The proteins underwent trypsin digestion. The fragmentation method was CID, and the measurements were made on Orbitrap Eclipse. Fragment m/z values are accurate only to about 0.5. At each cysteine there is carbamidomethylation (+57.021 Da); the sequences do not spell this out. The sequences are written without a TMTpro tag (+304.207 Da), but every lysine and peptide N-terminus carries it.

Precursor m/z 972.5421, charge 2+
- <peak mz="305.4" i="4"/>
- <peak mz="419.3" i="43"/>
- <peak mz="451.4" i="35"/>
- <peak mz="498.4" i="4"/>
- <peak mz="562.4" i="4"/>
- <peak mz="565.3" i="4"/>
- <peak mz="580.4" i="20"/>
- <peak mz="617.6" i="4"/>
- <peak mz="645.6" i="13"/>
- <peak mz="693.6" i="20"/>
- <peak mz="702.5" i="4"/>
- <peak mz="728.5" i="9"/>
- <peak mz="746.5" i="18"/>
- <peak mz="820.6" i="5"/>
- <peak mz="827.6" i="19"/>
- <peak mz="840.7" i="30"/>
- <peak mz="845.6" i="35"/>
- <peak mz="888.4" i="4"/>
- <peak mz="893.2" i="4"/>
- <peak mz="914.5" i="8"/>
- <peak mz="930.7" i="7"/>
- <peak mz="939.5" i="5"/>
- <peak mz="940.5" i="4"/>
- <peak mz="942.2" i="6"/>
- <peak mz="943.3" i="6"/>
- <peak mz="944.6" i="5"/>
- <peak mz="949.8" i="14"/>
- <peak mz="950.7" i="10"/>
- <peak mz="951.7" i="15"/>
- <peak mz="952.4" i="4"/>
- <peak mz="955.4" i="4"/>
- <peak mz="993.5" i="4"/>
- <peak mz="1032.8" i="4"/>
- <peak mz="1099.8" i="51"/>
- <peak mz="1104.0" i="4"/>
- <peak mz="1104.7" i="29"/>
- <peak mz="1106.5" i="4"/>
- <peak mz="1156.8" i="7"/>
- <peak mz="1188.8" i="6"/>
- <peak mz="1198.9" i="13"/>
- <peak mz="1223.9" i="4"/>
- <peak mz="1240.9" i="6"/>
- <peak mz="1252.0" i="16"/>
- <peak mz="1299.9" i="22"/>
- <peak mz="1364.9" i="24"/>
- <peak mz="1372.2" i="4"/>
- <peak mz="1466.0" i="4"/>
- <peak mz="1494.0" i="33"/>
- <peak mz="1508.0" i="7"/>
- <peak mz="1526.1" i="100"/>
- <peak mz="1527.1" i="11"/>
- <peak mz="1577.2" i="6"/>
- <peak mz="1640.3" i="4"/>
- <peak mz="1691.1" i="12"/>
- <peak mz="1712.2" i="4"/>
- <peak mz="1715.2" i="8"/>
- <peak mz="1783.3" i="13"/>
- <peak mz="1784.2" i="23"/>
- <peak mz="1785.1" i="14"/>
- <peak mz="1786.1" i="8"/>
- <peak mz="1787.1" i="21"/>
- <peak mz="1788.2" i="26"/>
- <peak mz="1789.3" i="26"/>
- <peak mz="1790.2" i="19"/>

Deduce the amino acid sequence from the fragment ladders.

Given a precursor m/z of 972.5421 and a charge of 2+, the neutral mass equals 1943.070 Da.

y series, reading in from the C-terminus, initial value water plus a proton (19.018):
y1 451.4: +432.4 = K(+304.21)
y2 580.4: +129.0 = E
y3 693.6: +113.2 = L/I
y4 840.7: +147.1 = F
y6 1099.8: +259.1 = tentatively C(+57.02) + V, or M + Q, order unknown
y7 1198.9: +99.1 = V
y8 1299.9: +101.0 = T
y10 1526.1: +226.2 = tentatively E + P, or L/I + L/I, order unknown
Delta (MH+ - last y): 418.0 = N with the terminal +304.21

b series, read from the N-terminus, beginning at a proton (1.007):
b1 419.3: +418.3 = N with the terminal +304.21
b3 645.6: +226.3 = tentatively E + P, or L/I + L/I, order unknown
b4 746.5: +100.9 = T
b5 845.6: +99.1 = V
b7 1104.7: +259.1 = tentatively C(+57.02) + V, or M + Q, order unknown
b8 1252.0: +147.3 = F
b9 1364.9: +112.9 = L/I
b10 1494.0: +129.1 = E
Final b -> MH+ less water: 432.1 = K(+304.21)

Partial sequence: N{226.3}TV{259.1}FLEK. L = Leu or Ile.

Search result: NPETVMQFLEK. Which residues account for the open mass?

- PE: calculated 226.095, observed 226.3
- MQ: calculated 259.099, observed 259.1
Peptide mass: 1943.068 Da (calculated).

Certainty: 0.99
Fragment ions: 419.3 = b1, 451.4 = y1, 498.4 = b2-H2O, 562.4 = y2-H2O, 580.4 = y2, 617.6 = a3, 645.6 = b3, 693.6 = y3, 728.5 = b4-H2O, 746.5 = b4, 827.6 = b5-H2O, 840.7 = y4, 845.6 = b5, 951.7 = y5-NH3, 1099.8 = y6, 1104.7 = b7, 1198.9 = y7, 1223.9 = a8, 1252.0 = b8, 1299.9 = y8, 1364.9 = b9, 1466.0 = a10, 1494.0 = b10, 1508.0 = y10-H2O, 1526.1 = y10, 1527.1 = y10 isotope